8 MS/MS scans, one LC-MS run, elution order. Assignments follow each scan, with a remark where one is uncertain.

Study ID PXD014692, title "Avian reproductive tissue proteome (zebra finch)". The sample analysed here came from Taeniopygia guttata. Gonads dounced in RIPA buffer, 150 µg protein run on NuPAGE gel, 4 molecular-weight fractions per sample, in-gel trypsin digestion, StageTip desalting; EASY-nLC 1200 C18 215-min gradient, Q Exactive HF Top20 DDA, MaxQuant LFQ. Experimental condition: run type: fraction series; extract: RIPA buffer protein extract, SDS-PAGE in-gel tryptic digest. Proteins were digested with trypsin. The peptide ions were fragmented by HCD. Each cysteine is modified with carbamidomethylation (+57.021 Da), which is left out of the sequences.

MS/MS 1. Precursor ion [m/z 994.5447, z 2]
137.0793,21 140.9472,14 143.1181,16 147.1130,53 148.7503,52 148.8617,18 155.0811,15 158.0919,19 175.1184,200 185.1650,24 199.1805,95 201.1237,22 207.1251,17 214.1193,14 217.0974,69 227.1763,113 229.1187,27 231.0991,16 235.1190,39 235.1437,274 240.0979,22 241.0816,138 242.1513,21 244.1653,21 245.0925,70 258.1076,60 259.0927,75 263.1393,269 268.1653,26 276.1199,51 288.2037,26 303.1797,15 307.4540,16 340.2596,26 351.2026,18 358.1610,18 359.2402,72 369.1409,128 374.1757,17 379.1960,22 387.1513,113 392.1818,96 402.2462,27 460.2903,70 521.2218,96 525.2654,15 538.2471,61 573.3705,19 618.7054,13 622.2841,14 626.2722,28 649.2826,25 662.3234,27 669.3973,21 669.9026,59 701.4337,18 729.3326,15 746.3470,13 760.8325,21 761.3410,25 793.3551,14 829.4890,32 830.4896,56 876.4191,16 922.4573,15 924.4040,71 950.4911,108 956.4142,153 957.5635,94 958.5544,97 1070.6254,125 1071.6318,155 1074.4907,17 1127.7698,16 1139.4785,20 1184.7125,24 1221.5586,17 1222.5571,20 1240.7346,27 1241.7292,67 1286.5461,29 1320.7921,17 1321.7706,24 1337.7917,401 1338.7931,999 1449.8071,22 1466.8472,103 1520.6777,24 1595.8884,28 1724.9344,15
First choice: YVEEQPGLLQQQLTALR via the M+2 peak - more likely than not, 75%; else YVEEQPGLLQ(+0.98)QQLTALR via the M+1 peak - less likely, 15%; else YVEEQ(+0.98)PGLLQQQLTALR via the M+1 peak - less likely, 5%
Either deamidation, or the instrument picked a heavier isotope.
Identified fragments (first sequence): [(158.0919, "y(1)-17"), (175.1184, "y(1)"), (235.1437, "a(2)"), (263.1393, "b(2)"), (268.1653, "int(PGL)"), (288.2037, "y(2)"), (358.1610, "int(VEE)"), (359.2402, "y(3)"), (369.1409, "int(EEQ-18)"), (374.1757, "b(3)-18"), (387.1513, "int(EEQ)"), (392.1818, "b(3)"), (460.2903, "y(4)"), (521.2218, "b(4)"), (573.3705, "y(5)"), (649.2826, "b(5)"), (669.3973, "y(12)^2"), (669.9026, "y(12)^2 13C"), (701.4337, "y(6)"), (746.3470, "b(6)"), (829.4890, "y(7)"), (830.4896, "y(7) 13C"), (1070.6254, "y(9)"), (1071.6318, "y(9) 13C"), (1240.7346, "y(11)"), (1241.7292, "y(11) 13C"), (1337.7917, "y(12)"), (1338.7931, "y(12) 13C")]

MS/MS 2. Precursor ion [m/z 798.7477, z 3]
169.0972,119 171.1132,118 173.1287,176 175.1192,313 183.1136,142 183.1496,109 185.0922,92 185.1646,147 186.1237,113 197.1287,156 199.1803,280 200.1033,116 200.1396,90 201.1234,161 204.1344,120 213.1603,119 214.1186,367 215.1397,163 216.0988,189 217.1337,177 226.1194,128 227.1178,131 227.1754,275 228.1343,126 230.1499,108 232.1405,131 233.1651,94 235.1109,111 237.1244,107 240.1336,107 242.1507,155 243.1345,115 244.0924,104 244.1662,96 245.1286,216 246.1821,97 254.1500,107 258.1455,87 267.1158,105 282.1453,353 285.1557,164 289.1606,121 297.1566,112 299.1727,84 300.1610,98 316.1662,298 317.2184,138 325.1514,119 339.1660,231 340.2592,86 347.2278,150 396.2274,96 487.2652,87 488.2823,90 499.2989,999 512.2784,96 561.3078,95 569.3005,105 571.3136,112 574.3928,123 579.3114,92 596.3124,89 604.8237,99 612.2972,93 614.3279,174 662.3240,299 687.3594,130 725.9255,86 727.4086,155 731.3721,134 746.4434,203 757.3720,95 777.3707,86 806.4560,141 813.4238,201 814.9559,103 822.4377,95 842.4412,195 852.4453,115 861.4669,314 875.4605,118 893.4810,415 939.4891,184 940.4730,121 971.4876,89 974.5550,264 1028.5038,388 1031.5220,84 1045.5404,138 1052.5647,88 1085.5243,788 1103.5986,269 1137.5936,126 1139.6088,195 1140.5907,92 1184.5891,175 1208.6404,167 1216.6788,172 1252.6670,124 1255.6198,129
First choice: APSRPSPLSPFAVGGEDLDPLGGR via the M+2 peak - almost certain, 99%
Molecular formula: C105H166N30O34
Calculated mass: 2391.2183 Da
Identified fragments: [(169.0972, "b(2)"), (175.1192, "y(1)"), (214.1186, "int(VGG)"), (228.1343, "a(3)"), (232.1405, "y(2)"), (244.0924, "int(GGE)"), (282.1453, "int(PSP)"), (285.1557, "int(AVGG)"), (289.1606, "y(3)"), (316.1662, "int(PFA)"), (487.2652, "b(10)-17^2"), (499.2989, "y(5)"), (569.3005, "b(11)^2"), (579.3114, "int(PSPLSP)"), (596.3124, "b(6)"), (604.8237, "b(12)^2"), (614.3279, "y(6)"), (727.4086, "y(7)"), (806.4560, "b(8)"), (842.4412, "y(8)"), (875.4605, "b(9)-18"), (893.4810, "b(9)"), (971.4876, "y(9)"), (1028.5038, "y(10)"), (1085.5243, "y(11)"), (1137.5936, "b(11)"), (1184.5891, "y(12)"), (1208.6404, "b(12)"), (1255.6198, "y(13)")]

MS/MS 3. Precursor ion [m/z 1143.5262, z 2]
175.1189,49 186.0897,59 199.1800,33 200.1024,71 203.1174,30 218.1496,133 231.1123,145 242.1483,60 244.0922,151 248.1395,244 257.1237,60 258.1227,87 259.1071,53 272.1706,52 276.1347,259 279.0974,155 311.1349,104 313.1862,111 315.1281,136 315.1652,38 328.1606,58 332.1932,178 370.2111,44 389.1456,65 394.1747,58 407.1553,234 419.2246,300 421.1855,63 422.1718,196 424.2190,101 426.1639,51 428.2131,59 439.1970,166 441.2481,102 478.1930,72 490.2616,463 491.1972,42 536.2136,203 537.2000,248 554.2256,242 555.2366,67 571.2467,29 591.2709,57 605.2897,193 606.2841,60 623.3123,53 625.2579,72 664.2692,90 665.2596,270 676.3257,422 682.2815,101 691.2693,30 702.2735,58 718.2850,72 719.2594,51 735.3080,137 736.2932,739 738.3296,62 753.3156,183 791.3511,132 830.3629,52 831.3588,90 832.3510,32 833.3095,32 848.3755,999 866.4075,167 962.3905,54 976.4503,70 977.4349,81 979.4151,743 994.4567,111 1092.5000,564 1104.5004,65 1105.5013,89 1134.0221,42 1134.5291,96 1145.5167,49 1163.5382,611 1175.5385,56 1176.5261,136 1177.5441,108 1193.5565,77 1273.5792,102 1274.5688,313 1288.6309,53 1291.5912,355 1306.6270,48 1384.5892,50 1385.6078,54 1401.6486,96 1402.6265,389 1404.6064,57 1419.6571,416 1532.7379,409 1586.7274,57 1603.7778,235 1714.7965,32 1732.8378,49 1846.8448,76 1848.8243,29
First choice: QFYDQALQQALMGDADASNAK via the M+1 peak - almost certain, 99%
Molecular formula: C97H149N27O35S
Calculated mass: 2284.0430 Da
Identified fragments: [(200.1024, "int(QA)"), (218.1496, "y(2)"), (242.1483, "int(LQ)"), (244.0922, "int(DQ)"), (248.1395, "a(2)"), (257.1237, "int(QQ)"), (258.1227, "b(2)-18"), (259.1071, "b(2)-17"), (276.1347, "b(2)"), (279.0974, "int(YD)"), (313.1862, "int(QAL)"), (315.1281, "int(DQA)"), (315.1652, "y(3)-17"), (328.1606, "int(QQA)"), (332.1932, "y(3)"), (370.2111, "int(LQQ)"), (407.1553, "int(YDQ)"), (419.2246, "y(4)"), (421.1855, "b(3)-18"), (422.1718, "b(3)-17"), (426.1639, "int(FYD)"), (428.2131, "int(DQAL)"), (439.1970, "b(3)"), (441.2481, "int(QALQ)"), (478.1930, "int(YDQA)"), (490.2616, "y(5)"), (536.2136, "b(4)-18"), (537.2000, "b(4)-17"), (554.2256, "b(4)"), (605.2897, "y(6)"), (664.2692, "b(5)-18"), (665.2596, "b(5)-17"), (676.3257, "y(7)"), (682.2815, "b(5)"), (735.3080, "b(6)-18"), (736.2932, "b(6)-17"), (753.3156, "b(6)"), (791.3511, "y(8)"), (830.3629, "y(9)-18"), (831.3588, "y(9)-18 13C"), (848.3755, "y(9)"), (866.4075, "b(7)"), (962.3905, "y(10)-17"), (976.4503, "b(8)-18"), (977.4349, "b(8)-17"), (979.4151, "y(10)"), (994.4567, "b(8)"), (1092.5000, "y(11)"), (1104.5004, "b(9)-18"), (1105.5013, "b(9)-17"), (1134.0221, "precursor-18^2"), (1134.5291, "precursor-18^2 13C"), (1145.5167, "y(12)-18"), (1163.5382, "y(12)"), (1175.5385, "b(10)-18"), (1176.5261, "b(10)-17"), (1193.5565, "b(10)"), (1273.5792, "y(13)-18"), (1274.5688, "y(13)-17"), (1288.6309, "b(11)-18"), (1291.5912, "y(13)"), (1306.6270, "b(11)"), (1401.6486, "y(14)-18"), (1402.6265, "y(14)-17"), (1419.6571, "y(14)"), (1532.7379, "y(15)"), (1603.7778, "y(16)"), (1714.7965, "y(17)-17"), (1846.8448, "y(18)"), (1848.8243, "b(17)-18")]

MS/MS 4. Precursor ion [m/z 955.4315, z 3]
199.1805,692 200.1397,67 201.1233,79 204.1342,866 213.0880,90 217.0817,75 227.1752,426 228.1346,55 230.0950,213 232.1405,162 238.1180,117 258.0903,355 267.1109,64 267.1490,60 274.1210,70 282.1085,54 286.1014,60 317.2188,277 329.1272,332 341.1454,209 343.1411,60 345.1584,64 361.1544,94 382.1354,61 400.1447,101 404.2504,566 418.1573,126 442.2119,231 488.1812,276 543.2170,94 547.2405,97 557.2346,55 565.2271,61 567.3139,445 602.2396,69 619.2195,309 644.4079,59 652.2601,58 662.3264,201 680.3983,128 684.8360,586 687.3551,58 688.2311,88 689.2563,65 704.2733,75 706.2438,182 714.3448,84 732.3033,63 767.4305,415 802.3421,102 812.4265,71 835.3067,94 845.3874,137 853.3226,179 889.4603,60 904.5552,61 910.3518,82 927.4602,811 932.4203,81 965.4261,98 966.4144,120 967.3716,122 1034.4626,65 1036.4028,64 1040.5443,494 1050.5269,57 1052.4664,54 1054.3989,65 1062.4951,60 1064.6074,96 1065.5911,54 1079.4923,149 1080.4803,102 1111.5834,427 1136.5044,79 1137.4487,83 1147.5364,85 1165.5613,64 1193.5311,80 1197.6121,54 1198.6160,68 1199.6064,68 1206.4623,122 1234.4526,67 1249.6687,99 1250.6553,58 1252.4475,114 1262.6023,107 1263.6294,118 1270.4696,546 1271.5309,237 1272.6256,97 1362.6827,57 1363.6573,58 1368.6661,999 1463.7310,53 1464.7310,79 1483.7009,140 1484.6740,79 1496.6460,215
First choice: IIPDQM(+15.99)MSFGGSTDPCALCSLYSIGK - highly likely, 85%; else IIPDQMM(+15.99)SFGGSTDPCALCSLYSIGK - less likely, 10%
The peaks do not settle the modification site.
Molecular formula: C122H194N30O41S4
Calculated mass: 2863.2901 Da
Precursor mass error: -6.1 ppm
Peptide ends: one end was not made by the enzyme
Identified fragments (first sequence): [(199.1805, "a(2)"), (201.1233, "int(SL)"), (204.1342, "y(2)"), (213.0880, "int(PD)"), (217.0817, "int(TD)"), (227.1752, "b(2)"), (230.0950, "int(PC-28)"), (258.0903, "int(PC)"), (274.1210, "int(LC)"), (317.2188, "y(3)"), (329.1272, "int(PCA)"), (341.1454, "int(PDQ)"), (343.1411, "int(LCS-18)"), (345.1584, "int(CAL)"), (361.1544, "int(LCS)"), (404.2504, "y(4)"), (442.2119, "int(PCAL)"), (488.1812, "int(PDQM(+15.99))"), (567.3139, "b(5)"), (602.2396, "int(PCALC)"), (619.2195, "int(PDQM(+15.99)M)"), (680.3983, "y(6)"), (684.8360, "y(12)^2"), (714.3448, "b(6)"), (767.4305, "y(7)"), (845.3874, "b(7)"), (927.4602, "y(8)"), (932.4203, "b(8)"), (1040.5443, "y(9)"), (1079.4923, "b(9)"), (1111.5834, "y(10)"), (1136.5044, "b(10)"), (1193.5311, "b(11)"), (1368.6661, "y(12)"), (1483.7009, "y(13)"), (1496.6460, "b(14)")]

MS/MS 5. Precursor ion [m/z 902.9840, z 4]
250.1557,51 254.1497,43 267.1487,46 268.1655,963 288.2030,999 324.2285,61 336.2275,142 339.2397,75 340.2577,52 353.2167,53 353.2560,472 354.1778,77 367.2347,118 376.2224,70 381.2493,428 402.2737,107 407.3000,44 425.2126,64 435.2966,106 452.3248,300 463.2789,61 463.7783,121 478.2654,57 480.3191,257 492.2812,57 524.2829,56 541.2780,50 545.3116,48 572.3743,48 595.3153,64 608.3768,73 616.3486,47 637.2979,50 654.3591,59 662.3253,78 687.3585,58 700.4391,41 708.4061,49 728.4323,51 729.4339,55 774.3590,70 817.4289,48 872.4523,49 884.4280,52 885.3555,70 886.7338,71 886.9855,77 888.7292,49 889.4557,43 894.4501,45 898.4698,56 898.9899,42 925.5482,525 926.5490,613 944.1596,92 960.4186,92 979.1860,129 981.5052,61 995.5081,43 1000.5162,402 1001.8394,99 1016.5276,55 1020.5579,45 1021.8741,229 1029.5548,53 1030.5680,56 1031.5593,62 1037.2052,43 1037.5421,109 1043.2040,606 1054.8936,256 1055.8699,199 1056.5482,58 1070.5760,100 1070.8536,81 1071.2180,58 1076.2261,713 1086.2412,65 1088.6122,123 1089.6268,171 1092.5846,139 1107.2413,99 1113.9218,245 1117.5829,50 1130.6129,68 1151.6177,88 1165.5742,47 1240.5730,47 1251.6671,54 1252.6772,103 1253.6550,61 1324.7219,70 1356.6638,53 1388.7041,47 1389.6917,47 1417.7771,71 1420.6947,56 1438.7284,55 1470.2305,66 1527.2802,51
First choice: GPLLVQGLTLGGLRCSVIRDSLLVEGEHSM(+15.99)DLR via the M+2 peak - highly likely, 90%
Molecular formula: C154H264N46O49S2
Calculated mass: 3605.9022 Da
Identified fragments: [(250.1557, "b(3)-18"), (268.1655, "b(3)"), (288.2030, "y(2)"), (324.2285, "int(PLL)"), (353.2560, "a(4)"), (381.2493, "b(4)"), (452.3248, "a(5)"), (480.3191, "b(5)"), (608.3768, "b(6)"), (637.2979, "y(5)"), (774.3590, "y(6)"), (960.4186, "y(8)"), (981.5052, "y(26)^3"), (1000.5162, "y(27)^3"), (1043.2040, "y(28)^3"), (1076.2261, "y(29)^3"), (1089.6268, "b(12)-17"), (1107.2413, "b(31)^3"), (1113.9218, "y(30)^3"), (1151.6177, "y(31)^3")]

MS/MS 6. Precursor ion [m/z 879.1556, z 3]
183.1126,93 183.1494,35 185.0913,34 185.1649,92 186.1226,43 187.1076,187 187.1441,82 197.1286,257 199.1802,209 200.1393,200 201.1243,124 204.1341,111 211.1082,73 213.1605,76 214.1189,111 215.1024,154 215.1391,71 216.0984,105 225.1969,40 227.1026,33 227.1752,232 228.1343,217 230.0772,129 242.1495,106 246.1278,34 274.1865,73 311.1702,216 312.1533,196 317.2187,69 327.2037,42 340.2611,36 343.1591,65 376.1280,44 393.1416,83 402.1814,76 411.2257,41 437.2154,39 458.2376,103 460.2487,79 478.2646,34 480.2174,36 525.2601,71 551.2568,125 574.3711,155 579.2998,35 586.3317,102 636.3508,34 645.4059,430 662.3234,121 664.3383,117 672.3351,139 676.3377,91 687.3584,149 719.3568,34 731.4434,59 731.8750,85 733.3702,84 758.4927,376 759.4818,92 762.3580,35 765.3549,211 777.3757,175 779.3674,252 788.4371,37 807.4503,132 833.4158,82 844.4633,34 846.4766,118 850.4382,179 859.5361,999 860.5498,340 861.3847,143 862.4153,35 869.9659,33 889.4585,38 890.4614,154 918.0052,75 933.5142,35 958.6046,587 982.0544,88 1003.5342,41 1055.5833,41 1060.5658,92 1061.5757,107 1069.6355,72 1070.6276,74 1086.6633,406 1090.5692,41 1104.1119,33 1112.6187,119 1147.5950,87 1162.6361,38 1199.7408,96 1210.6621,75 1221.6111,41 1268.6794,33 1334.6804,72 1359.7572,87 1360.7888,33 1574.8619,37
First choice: VDPVNFKFLSQCLQVTLATRLGK via the M+1 peak - almost certain, 99%
Molecular formula: C119H196N32O33S
Calculated mass: 2633.4363 Da
Identified fragments: [(183.1126, "int(LS-18)"), (186.1226, "y(2)-18"), (187.1076, "a(2)"), (187.1441, "int(TL-28)"), (197.1286, "int(PV)"), (200.1393, "int(QV-28)"), (201.1243, "int(LS)"), (204.1341, "y(2)"), (214.1189, "int(VN)"), (215.1024, "b(2)"), (215.1391, "int(TL)"), (216.0984, "int(SQ)"), (228.1343, "int(QV)"), (242.1495, "int(LQ)"), (311.1702, "int(PVN)"), (312.1533, "b(3)"), (317.2187, "y(3)"), (376.1280, "int(SQC)"), (402.1814, "int(QCL)"), (411.2257, "b(4)"), (458.2376, "int(PVNF)"), (525.2601, "b(5)"), (574.3711, "y(5)"), (586.3317, "int(PVNFK)"), (645.4059, "y(6)"), (672.3351, "b(6)"), (758.4927, "y(7)"), (807.4503, "y(21)^3"), (844.4633, "y(15)^2"), (859.5361, "y(8)"), (918.0052, "y(16)^2"), (958.6046, "y(9)"), (982.0544, "y(17)^2"), (1055.5833, "y(18)^2"), (1060.5658, "b(9)"), (1061.5757, "b(9) 13C"), (1069.6355, "y(10)-17"), (1086.6633, "y(10)"), (1104.1119, "y(19)-17^2"), (1112.6187, "y(19)^2"), (1147.5950, "b(10)"), (1199.7408, "y(11)"), (1210.6621, "y(21)^2"), (1359.7572, "y(12)"), (1574.8619, "y(14)")]

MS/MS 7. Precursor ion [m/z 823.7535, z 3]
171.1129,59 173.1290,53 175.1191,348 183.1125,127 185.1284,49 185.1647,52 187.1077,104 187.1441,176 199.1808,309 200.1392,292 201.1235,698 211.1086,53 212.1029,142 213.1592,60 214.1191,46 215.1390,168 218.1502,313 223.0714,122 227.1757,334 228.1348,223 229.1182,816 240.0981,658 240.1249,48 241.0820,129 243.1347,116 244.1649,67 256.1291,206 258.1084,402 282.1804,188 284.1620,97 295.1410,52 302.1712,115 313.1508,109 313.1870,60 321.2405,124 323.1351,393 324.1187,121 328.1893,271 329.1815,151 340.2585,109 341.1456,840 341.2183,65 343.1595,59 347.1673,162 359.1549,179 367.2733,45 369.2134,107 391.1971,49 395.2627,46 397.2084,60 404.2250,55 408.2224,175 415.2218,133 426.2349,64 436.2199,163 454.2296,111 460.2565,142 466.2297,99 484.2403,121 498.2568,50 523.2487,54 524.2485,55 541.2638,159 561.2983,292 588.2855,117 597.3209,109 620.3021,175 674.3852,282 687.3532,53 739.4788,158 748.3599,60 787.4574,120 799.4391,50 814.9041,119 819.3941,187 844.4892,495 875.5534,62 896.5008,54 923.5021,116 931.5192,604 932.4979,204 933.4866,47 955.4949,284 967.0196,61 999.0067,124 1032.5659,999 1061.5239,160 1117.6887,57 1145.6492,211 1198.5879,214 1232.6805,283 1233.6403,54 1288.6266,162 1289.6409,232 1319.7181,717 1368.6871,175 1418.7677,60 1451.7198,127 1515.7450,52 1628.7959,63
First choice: EQTLSPAILM(+15.99)GLHEIAQCIEAK via the M+1 peak - almost certain, 99%
Molecular formula: C106H178N28O35S2
Calculated mass: 2467.2451 Da
Identified fragments: [(200.1392, "y(2)-18"), (201.1235, "y(2)-17"), (218.1502, "y(2)"), (240.0981, "b(2)-18"), (241.0820, "b(2)-17"), (256.1291, "int(SPA)"), (258.1084, "b(2)"), (282.1804, "int(PAI)"), (302.1712, "int(TLS)"), (313.1870, "int(IAQ)"), (329.1815, "y(3)-18"), (341.1456, "b(3)-18"), (359.1549, "b(3)"), (369.2134, "int(LSPA)"), (395.2627, "int(PAIL)"), (454.2296, "b(4)-18"), (541.2638, "b(5)-18"), (620.3021, "y(5)"), (748.3599, "y(6)"), (814.9041, "y(14)^2"), (819.3941, "y(7)"), (932.4979, "y(8)"), (955.4949, "y(17)^2"), (999.0067, "y(18)^2"), (1061.5239, "y(9)"), (1198.5879, "y(10)"), (1368.6871, "y(12)"), (1451.7198, "y(13)-64"), (1515.7450, "y(13)"), (1628.7959, "y(14)")]

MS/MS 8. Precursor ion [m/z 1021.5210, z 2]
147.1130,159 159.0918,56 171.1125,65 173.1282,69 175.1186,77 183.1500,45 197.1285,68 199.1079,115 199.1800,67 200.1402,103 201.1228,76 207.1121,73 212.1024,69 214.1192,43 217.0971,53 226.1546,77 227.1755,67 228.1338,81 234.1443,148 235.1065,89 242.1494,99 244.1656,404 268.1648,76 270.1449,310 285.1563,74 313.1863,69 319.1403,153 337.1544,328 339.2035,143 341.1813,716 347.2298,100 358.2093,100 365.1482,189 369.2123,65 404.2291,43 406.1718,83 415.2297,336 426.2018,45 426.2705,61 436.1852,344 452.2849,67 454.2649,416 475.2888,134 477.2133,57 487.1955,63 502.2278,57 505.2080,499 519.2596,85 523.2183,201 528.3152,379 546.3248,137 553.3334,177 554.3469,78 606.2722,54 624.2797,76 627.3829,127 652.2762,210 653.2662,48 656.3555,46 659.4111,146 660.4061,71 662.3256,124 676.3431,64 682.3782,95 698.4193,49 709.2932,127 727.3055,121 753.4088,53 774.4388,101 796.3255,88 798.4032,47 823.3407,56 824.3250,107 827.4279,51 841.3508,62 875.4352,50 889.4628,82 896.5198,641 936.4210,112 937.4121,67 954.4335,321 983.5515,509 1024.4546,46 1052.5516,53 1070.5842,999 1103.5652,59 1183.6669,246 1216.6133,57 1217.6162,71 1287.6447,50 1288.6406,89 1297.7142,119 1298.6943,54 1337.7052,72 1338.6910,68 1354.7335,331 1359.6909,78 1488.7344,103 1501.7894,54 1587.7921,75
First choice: KN(+0.98)TPAYSSSTSM(+15.99)AAVIGNPK via the M+1 peak - about even, 50%; else KNTPAYSSSTSM(+15.99)AAVIGNPK via the M+2 peak - less likely, 35%; else something unlisted - less likely, 15%
Either deamidation, or the instrument picked a heavier isotope.
Identified fragments (first sequence): [(147.1130, "y(1)"), (226.1546, "y(2)-18"), (244.1656, "y(2)"), (341.1813, "y(3)-17"), (358.2093, "y(3)"), (415.2297, "y(4)"), (528.3152, "y(5)"), (627.3829, "y(6)"), (698.4193, "y(7)")]